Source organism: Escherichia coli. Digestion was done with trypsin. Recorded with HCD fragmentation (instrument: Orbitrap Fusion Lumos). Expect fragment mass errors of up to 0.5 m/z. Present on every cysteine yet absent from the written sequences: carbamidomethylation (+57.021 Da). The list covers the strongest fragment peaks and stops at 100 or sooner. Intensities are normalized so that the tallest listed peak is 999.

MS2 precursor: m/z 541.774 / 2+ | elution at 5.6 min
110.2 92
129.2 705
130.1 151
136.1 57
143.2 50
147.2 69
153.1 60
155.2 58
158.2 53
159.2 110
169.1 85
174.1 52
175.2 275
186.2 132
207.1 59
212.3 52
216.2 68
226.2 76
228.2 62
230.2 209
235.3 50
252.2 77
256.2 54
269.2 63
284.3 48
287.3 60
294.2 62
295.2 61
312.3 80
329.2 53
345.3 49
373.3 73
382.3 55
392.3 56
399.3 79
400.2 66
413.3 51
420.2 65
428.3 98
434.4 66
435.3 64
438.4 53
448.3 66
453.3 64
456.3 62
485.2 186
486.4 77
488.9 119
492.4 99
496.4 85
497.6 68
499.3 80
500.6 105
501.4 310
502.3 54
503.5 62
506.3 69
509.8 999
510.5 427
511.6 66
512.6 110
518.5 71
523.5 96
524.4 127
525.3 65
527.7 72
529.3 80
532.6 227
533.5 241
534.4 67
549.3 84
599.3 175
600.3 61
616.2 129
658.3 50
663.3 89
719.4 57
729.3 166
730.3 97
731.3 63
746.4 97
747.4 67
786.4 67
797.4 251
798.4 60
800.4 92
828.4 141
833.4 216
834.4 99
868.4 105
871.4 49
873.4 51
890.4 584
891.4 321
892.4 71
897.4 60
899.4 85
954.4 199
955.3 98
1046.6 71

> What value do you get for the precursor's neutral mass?
The m/z less the proton mass (1.00728), all multiplied by 2, is 1081.533 Da.

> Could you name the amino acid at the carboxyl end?
R, arginine.

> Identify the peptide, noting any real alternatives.
* KGSFNGM[Oxidation]VAR, probability 99%

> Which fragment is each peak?
169.1,b2-17
175.2,y1
186.2,b2
228.2,y2-18
256.2,b3-17
345.3,y3
392.3,a4
420.2,b4
492.4,y4
532.6,prec-18^2
549.3,y5
663.3,y6
890.4,b9-18
891.4,b9-18 iso1
897.4,y8
954.4,y9
955.3,y9 iso1